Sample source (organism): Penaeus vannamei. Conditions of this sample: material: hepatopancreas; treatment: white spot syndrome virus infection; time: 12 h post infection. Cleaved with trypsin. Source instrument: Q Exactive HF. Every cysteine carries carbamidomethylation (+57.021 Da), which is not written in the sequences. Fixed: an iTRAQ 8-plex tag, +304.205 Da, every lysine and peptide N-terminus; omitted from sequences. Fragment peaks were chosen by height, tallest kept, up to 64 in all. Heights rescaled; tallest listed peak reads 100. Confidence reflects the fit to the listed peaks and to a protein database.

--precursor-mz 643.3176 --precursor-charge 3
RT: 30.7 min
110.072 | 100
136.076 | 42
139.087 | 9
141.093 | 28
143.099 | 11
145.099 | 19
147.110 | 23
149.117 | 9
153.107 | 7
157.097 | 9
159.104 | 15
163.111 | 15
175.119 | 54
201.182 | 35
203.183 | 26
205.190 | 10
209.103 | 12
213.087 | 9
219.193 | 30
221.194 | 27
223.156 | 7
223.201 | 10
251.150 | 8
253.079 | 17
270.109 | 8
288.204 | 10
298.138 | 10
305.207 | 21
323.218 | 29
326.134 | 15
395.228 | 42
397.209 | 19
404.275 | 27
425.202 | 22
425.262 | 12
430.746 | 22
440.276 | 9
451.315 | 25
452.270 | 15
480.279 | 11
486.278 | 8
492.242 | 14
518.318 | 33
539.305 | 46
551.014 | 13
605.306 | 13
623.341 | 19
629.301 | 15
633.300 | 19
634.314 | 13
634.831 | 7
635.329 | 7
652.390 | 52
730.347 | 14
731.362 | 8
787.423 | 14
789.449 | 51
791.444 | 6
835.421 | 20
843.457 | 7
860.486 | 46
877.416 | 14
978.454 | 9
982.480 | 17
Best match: VNPDGYTFTHTSER [very strong, 99%]
Formula: C77[13C]7H126N23[15N]O28; Intensity explained: 24%; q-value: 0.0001; Protein's organism: Penaeus vannamei; Cleavage: one end was not made by the enzyme; Stretches of unproven order: V1-N2, P3-G5, T11-E13
Fragment ions: [(110.072, "imm H"), (136.076, "imm Y"), (175.119, "y1"), (270.109, "internal PDG"), (492.242, "y4"), (518.318, "b2"), (629.301, "y5"), (730.347, "y6"), (787.423, "b5"), (877.416, "y7"), (978.454, "y8")]